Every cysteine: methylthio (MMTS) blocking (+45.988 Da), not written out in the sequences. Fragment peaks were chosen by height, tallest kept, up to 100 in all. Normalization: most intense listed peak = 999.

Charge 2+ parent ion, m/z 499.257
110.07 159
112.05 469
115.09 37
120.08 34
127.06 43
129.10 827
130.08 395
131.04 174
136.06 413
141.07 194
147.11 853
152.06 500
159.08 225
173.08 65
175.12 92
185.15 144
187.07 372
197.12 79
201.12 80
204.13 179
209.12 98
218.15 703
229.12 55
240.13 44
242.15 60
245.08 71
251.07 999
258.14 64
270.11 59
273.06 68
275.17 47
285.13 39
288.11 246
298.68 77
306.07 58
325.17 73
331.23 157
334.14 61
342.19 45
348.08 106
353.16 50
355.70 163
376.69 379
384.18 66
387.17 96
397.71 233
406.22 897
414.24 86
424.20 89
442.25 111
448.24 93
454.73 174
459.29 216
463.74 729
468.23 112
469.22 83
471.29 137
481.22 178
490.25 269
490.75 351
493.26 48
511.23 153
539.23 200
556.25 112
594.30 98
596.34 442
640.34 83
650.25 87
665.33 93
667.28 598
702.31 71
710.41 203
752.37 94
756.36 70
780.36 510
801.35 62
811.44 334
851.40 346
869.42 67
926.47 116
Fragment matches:
ion	m/z
y1 +K	147.11
y2 +A	218.15
y3 +I	331.23
y4 +Q	459.29
y5^2 +H	298.68
y6^2 +N	355.70
y7 +T	811.44
y7^2	406.22
y8 +D	926.47
y8^2	463.74
b2 +AD	187.07
b5 +TNH	539.23
b5^2	270.11
b6 +Q	667.28
b6^2	334.14
b7 +I	780.36
b8 +A	851.40
y2-NH3	201.12
y7-NH3^2	397.71
y8-H2O^2	454.73
b6-NH3	650.25
a2	159.08
a5	511.23
a7	752.37
p-H2O^2	490.25
p-NH3^2	490.75
internal-QI	242.15
Imm-H	110.07
Best match: ADTNHQIAK (99%)
Chemical formula: C41H68N14O15; Intensity explained: 49%; Backbone bonds with an ion: 8 of 8; Protein match: thioredoxin-dependent peroxiredoxin (HPBE_LOCUS24496, A0A183GP77); Location: 103-111; Organism: Heligmosomoides polygyrus; Observed mass: 996.499 Da; Order taken from the database: none

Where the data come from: Source species: Heligmosomoides polygyrus bakeri. The study compares the excretory-secretory proteins of Heligmosomoides polygyrus bakeri fourth-stage larvae, males and females, that developed in mice with dextran sulphate sodium-induced colitis or in untreated control mice. Larvae were collected six days after infection, cultured by sex, and their secreted proteins identified by LC-MS/MS. Recorded for this sample: material: excretory-secretory products; time: L4 stage (6 days post infection). The protease here was trypsin. These spectra were measured on LTQ Orbitrap Elite.